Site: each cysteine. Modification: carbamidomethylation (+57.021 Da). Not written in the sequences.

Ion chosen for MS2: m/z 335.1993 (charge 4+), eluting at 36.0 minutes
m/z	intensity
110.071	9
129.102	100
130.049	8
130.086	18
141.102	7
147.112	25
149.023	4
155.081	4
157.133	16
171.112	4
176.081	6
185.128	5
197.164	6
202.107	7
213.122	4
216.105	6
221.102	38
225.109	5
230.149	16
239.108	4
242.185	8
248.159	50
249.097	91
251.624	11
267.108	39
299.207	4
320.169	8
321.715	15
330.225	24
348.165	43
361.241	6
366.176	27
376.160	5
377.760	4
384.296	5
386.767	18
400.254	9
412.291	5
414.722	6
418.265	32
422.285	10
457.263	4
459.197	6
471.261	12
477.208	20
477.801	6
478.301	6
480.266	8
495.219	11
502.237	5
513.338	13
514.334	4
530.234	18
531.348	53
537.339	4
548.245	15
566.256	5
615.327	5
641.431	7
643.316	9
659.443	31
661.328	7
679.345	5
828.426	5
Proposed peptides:
  EHVEAIKIGLTK, probability 99%
Mods: none
Theoretical neutral mass: 1336.7715 Da
Mass error: -2.5 ppm
Matched intensity: 79%
Cleavages seen: 10 of 11
Taxon: Homo sapiens
Identified fragments: 129.102 y1-18; 249.097 b2-18; 531.348 y5; 248.159 y2; 348.165 b3-18; 267.108 b2; 418.265 y4; 659.443 y6; 366.176 b3; 147.112 y1; 330.225 y6^2+; 477.208 b4-18; 130.086 y1-17; 386.767 y7^2+; 230.149 y2-18; 157.133 internal AI-28; 321.715 y6-17^2+; 548.245 b5-18; 513.338 y5-18; 495.219 b4; 422.285 y8^2+; 110.071 H immonium; 400.254 y4-18; 242.185 internal IK; 480.266 b9-18^2+; 641.431 y6-18; 661.328 b6-18; 478.301 y9-18^2+ iso1; 477.801 y9-18^2+; 361.241 y3; 566.256 b5; 185.128 internal AI; 679.345 b6; 412.291 internal IKIG; 299.207 internal KIG; 377.760 y7-18^2+; 171.112 internal IG; 239.108 b4-18^2+

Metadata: The material is from Homo sapiens. Protein cleavage by trypsin. Frag. method: HCD.